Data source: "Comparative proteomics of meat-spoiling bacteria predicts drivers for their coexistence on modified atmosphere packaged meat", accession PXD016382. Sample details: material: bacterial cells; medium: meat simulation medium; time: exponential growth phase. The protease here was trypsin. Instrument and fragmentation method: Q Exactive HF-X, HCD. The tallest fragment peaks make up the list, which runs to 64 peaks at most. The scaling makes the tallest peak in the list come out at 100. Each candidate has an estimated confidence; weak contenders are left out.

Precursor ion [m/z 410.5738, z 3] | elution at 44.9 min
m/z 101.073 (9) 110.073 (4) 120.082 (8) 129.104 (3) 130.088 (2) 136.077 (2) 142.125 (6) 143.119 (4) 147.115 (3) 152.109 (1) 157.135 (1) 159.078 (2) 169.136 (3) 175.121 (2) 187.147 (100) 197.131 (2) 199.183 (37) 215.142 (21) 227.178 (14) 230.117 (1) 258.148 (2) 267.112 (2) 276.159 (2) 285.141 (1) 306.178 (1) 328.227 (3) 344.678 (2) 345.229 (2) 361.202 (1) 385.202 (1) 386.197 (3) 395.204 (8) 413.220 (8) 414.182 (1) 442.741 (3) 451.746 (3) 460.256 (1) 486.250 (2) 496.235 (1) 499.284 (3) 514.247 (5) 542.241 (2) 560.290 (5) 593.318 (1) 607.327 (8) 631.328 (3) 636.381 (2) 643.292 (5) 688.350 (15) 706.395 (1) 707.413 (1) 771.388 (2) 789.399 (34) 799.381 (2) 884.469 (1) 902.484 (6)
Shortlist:
1. TILLTGAFHEK (0.99)
Chemical formula: C57H92N14O16
Precursor error: +14.6 ppm
Explained intensity: 83%
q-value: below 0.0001
Organism: Leuconostoc gasicomitatum
Observed mass: 1228.700 Da
Order not fixed by the main ion series: T1-I2
Identified fragments:
m/z 101.073 (9)(n/a) 110.073 (4)(imm(H)) 120.082 (8)(imm(F)) 129.104 (3)(y1-H2O) 130.088 (2)(y1-NH3) 136.077 (2)(n/a) 142.125 (6)(n/a) 143.119 (4)(n/a) 147.115 (3)(y1) 152.109 (1)(n/a) 157.135 (1)(n/a) 159.078 (2)(internal TG) 169.136 (3)(n/a) 175.121 (2)(n/a) 187.147 (100)(a2) 197.131 (2)(b2-H2O) 199.183 (37)(internal IL-CO) 215.142 (21)(b2) 227.178 (14)(internal IL) 230.117 (1)(internal TGA) 258.148 (2)(y2-H2O) 267.112 (2)(internal HE) 276.159 (2)(y2) 285.141 (1)(internal FH) 306.178 (1)(n/a) 328.227 (3)(b3) 344.678 (2)(y6(2+)) 345.229 (2)(n/a) 361.202 (1)(n/a) 385.202 (1)(n/a) 386.197 (3)(y7-H2O(2+)) 395.204 (8)(y7(2+)) 413.220 (8)(y3) 414.182 (1)(internal FHE) 442.741 (3)(y8-H2O(2+)) 451.746 (3)(y8(2+)) 460.256 (1)(n/a) 486.250 (2)(n/a) 496.235 (1)(n/a) 499.284 (3)(y9-H2O(2+)) 514.247 (5)(n/a) 542.241 (2)(n/a) 560.290 (5)(y4) 593.318 (1)(n/a) 607.327 (8)(n/a) 631.328 (3)(y5) 636.381 (2)(n/a) 643.292 (5)(n/a) 688.350 (15)(y6) 706.395 (1)(n/a) 707.413 (1)(n/a) 771.388 (2)(y7-H2O) 789.399 (34)(y7) 799.381 (2)(n/a) 884.469 (1)(y8-H2O) 902.484 (6)(y8)